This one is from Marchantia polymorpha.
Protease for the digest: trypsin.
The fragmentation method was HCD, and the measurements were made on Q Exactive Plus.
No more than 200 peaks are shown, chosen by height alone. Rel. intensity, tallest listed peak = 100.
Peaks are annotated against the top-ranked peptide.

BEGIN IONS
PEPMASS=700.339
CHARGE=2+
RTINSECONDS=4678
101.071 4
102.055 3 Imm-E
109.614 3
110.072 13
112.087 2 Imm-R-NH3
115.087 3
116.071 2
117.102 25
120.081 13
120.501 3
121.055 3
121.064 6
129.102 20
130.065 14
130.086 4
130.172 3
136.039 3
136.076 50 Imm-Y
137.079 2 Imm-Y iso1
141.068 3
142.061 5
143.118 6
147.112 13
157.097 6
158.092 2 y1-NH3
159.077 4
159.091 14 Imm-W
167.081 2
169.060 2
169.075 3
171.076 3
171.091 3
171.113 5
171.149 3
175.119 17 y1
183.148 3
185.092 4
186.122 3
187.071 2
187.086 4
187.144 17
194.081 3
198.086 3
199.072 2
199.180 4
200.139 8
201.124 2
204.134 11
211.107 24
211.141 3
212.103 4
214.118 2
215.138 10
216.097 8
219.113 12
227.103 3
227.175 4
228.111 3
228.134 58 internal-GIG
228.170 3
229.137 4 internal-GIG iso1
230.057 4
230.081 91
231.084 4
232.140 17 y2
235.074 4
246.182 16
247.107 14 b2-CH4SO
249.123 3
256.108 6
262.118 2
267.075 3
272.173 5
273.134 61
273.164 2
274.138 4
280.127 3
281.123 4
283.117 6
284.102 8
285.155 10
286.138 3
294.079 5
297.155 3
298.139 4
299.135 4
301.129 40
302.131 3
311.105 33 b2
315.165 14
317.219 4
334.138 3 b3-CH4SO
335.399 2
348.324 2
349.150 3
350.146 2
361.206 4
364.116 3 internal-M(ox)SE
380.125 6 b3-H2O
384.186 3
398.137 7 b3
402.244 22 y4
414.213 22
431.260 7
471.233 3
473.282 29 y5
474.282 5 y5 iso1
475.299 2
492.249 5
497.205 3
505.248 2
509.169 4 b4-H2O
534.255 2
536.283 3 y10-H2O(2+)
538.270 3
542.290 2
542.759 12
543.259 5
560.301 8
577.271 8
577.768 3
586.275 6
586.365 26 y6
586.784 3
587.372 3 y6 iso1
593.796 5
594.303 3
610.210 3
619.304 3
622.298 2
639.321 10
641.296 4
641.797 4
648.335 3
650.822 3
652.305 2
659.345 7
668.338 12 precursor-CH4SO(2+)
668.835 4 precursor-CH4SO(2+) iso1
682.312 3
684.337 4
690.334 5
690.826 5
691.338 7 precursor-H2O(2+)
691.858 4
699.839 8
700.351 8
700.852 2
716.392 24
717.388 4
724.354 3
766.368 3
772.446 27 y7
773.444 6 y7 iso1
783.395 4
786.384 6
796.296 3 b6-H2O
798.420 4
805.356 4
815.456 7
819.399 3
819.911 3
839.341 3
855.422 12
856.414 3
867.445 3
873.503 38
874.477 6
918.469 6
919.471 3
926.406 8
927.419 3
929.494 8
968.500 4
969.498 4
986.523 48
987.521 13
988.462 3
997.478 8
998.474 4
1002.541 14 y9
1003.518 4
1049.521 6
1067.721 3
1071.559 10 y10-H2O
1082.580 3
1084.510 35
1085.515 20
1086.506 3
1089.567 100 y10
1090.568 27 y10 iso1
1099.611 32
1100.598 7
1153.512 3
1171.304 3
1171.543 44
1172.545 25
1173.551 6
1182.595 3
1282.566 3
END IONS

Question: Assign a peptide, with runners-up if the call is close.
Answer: YM(ox)SETWLAGIGR (confidence 0.99)
Likely co-fragmented peptide: NWIGNVGVENIGK (2+), giving y1 147.112; y2 204.134; b2 301.129; y3 317.219; b3 414.213; y4 431.260; b4 471.233; y5 560.301; y7 716.392; y8 815.456; y10 986.523; y11 1099.611